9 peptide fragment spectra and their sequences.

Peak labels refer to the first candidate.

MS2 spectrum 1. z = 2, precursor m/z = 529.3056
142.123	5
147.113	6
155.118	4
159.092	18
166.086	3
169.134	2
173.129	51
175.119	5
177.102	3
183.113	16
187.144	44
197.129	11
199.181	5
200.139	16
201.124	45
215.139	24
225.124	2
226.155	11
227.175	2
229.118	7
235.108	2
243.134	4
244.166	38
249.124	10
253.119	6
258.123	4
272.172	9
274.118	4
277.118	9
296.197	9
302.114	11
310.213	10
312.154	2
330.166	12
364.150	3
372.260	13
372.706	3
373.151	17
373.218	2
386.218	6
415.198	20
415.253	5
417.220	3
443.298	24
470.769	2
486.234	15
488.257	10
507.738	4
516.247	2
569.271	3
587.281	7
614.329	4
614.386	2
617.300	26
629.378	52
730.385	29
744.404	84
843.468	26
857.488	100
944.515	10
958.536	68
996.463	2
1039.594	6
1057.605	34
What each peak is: 147.113 = y1; 244.166 = y2; 372.260 = y3; 443.298 = y4; 629.378 = y5; 744.404 = y6; 372.706 = y6(2+); 857.488 = y7; 958.536 = y8; 201.124 = b2; 226.155 = y2-18; 470.769 = y8-18(2+); 183.113 = b2-18; 296.197 = b3-18; 173.129 = a2; 1057.605 = p; 187.144 = int. TL-28; 197.129 = int. TL-18; 200.139 = int. AK; 215.139 = int. TL; 229.118 = int. LD; 258.123 = int. WA; 274.118 = int. DW-28; 302.114 = int. DW; 312.154 = int. TLD-18; 330.166 = int. TLD; 373.151 = int. DWA; 386.218 = int. WAK; 415.198 = int. LDW; 486.234 = int. LDWA; 516.247 = int. TLDW; 159.092 = immonium W
Likeliest peptide: VTLDWAKPK
Conf.: very high, 99%
Error: -0.1 ppm
Matched intensity: 78%

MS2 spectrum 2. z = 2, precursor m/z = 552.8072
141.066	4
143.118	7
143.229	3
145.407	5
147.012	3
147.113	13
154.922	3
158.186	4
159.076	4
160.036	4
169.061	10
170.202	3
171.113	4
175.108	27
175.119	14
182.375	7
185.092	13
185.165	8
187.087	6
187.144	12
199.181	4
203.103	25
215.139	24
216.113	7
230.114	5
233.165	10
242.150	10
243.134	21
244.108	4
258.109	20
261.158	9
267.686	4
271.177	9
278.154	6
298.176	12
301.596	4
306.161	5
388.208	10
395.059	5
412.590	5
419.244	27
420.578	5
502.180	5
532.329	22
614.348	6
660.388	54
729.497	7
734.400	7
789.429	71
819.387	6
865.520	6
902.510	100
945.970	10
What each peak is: 175.119 = y1; 306.161 = y2; 419.244 = y3; 532.329 = y4; 660.388 = y5; 789.429 = y6; 902.510 = y7; 203.103 = b2; 185.092 = b2-18; 298.176 = b3-18; 175.108 = a2; 187.144 = int. TL-28; 215.139 = int. TL; 230.114 = int. EQ-28; 242.150 = int. QL; 243.134 = int. LE; 258.109 = int. EQ
Likeliest peptide: TTLEQLLMR
Conf.: very high, 99%
Error: -0.9 ppm
Matched intensity: 68%

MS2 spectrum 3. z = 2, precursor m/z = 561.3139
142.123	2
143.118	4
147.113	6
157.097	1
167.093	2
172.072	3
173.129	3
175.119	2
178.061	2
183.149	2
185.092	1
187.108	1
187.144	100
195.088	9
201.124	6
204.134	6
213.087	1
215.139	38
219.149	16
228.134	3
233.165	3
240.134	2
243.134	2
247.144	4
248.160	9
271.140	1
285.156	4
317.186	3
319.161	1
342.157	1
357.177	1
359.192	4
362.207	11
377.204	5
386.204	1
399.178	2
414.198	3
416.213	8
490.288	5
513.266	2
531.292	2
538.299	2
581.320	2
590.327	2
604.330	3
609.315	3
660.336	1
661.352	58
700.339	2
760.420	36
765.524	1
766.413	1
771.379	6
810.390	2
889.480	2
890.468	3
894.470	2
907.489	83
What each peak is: 147.113 = y1; 248.160 = y2; 377.204 = y3; 490.288 = y4; 604.330 = y5; 661.352 = y6; 760.420 = y7; 907.489 = y8; 215.139 = b2; 362.207 = b3; 359.192 = y3-18; 889.480 = y8-18; 890.468 = y8-17; 187.144 = a2; 157.097 = int. VG; 172.072 = int. GN; 219.149 = int. FV-28; 228.134 = int. NL; 243.134 = int. LE; 247.144 = int. FV; 271.140 = int. VGN; 285.156 = int. GNL; 357.177 = int. NLE; 414.198 = int. GNLE
Likeliest peptide: TLFVGNLETK
Conf.: very high, 99%
Error: +0.4 ppm
Matched intensity: 81%

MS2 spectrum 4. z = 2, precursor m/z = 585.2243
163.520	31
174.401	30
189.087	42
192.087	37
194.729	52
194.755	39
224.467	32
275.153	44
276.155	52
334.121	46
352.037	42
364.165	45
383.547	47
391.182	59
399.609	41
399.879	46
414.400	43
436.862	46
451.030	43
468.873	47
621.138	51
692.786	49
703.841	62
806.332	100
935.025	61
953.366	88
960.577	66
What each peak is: 276.155 = y2; 391.182 = y3; 806.332 = y6; 953.366 = y7; 189.087 = a2
Likeliest peptide: DTM(ox)DNWDEK
Conf.: very high, 99%
Error: -0.2 ppm
Matched intensity: 25%

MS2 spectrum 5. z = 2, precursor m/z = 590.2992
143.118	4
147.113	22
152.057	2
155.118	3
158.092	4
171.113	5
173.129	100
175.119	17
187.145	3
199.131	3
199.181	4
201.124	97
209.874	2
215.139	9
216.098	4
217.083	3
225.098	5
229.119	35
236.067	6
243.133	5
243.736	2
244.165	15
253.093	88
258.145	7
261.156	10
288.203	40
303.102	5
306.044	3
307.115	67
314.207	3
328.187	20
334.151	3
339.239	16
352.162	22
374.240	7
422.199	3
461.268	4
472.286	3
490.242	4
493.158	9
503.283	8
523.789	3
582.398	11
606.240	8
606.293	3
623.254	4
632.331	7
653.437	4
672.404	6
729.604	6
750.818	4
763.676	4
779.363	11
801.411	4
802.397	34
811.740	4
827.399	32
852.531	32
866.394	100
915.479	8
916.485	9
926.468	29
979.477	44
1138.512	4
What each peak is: 147.113 = y1; 261.156 = y2; 374.240 = y3; 503.283 = y4; 632.331 = y5; 779.363 = y6; 866.394 = y7; 979.477 = y8; 490.242 = y8(2+); 201.124 = b2; 314.207 = b3; 802.397 = y7-64; 915.479 = y8-64; 173.129 = a2; 493.158 = int. SM(ox)EE; 916.485 = y8-64 13C
Likeliest peptide: SLISM(ox)EEINK
Conf.: very high, 99%
Error: -1.2 ppm
Matched intensity: 45%

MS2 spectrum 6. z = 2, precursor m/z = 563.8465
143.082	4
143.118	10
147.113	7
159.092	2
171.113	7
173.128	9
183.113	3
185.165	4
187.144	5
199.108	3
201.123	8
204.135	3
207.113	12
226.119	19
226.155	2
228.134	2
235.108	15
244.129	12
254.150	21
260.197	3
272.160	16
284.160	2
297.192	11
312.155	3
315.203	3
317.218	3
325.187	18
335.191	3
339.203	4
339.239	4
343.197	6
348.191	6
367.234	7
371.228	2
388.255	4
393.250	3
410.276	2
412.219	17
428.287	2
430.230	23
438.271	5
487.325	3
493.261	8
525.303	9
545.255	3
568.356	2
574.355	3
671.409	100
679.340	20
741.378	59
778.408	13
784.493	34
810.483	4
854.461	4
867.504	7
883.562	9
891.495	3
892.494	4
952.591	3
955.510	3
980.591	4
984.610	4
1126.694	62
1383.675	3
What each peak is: 147.113 = y1; 260.197 = y2; 388.255 = y3; 487.325 = y4; 574.355 = y5; 671.409 = y6; 784.493 = y7; 883.562 = y8; 984.610 = y9; 143.082 = b2; 244.129 = b3; 343.197 = b4; 371.228 = y3-17; 226.119 = b3-18; 325.187 = b4-18; 438.271 = b5-18; 315.203 = a4; 254.150 = int. ATV-18; 272.160 = int. ATV; 284.160 = int. PSV; 412.219 = int. PSVQ; 525.303 = int. PSVQI
Likeliest peptide: AATVLPSVQIK
Conf.: very high, 99%
Error: +2.4 ppm
Matched intensity: 45%

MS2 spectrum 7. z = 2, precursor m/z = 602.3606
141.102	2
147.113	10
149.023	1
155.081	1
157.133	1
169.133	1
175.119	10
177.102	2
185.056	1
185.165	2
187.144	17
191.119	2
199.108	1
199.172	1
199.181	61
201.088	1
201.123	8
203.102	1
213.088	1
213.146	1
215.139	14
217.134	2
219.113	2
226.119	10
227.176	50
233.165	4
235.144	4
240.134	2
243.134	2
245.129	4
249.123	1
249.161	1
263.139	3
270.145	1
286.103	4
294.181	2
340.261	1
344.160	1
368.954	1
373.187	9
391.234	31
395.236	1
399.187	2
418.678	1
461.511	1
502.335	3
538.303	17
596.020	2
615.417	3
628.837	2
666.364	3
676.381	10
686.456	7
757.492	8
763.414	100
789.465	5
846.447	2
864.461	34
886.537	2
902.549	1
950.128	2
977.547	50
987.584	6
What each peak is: 147.113 = y1; 294.181 = y2; 391.234 = y3; 538.303 = y4; 666.364 = y5; 763.414 = y6; 864.461 = y7; 977.547 = y8; 227.176 = b2; 340.261 = b3; 846.447 = y7-18; 199.181 = a2; 187.144 = int. LT-28; 199.108 = int. TP; 215.139 = int. LT; 217.134 = int. FP-28; 226.119 = int. PQ; 245.129 = int. FP; 373.187 = int. PQF
Likeliest peptide: LLLTPQFPFK
Conf.: very high, 99%
Error: +0.3 ppm
Matched intensity: 78%

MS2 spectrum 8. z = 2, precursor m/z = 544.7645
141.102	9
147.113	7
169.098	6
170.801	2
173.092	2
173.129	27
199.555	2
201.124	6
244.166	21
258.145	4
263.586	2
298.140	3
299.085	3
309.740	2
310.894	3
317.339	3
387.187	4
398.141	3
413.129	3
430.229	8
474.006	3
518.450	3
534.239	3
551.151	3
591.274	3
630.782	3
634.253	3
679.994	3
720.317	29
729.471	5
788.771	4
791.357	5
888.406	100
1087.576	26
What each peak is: 147.113 = y1; 591.274 = y6; 720.317 = y7; 791.357 = y8; 888.406 = y9; 201.124 = b2; 173.129 = a2; 141.102 = int. PA-28; 169.098 = int. PA; 298.140 = int. PAE
Likeliest peptide: SLPAEEGNSGK
Conf.: very high, 99%
Error: -0.1 ppm
Matched intensity: 62%

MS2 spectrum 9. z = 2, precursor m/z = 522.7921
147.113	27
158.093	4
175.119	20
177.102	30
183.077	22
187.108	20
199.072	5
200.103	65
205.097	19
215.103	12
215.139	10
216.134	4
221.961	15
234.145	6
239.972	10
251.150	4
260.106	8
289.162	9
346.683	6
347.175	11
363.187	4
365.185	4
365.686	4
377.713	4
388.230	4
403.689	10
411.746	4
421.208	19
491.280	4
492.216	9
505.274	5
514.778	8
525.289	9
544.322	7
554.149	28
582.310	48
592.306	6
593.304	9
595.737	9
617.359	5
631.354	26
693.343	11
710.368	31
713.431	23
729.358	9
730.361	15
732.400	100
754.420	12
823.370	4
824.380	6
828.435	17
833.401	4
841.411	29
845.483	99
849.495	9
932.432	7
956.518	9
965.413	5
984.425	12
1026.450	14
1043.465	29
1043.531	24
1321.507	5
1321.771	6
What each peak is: 175.119 = y1; 544.322 = y4; 631.354 = y5; 732.400 = y6; 845.483 = y7; 200.103 = b2; 158.093 = y1-17; 956.518 = y8-17; 183.077 = b2-17
Likeliest peptide: AQITSQQLR
Conf.: very high, 99%
Error: -2.6 ppm
Matched intensity: 35%

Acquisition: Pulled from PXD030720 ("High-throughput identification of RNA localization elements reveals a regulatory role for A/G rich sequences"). Species of origin: Mus musculus. Protein digestion was performed with trypsin. Spectra from Q Exactive HF. The peak lists were processed by MaxQuant, which moves fragments of known charge to their 1+ m/z.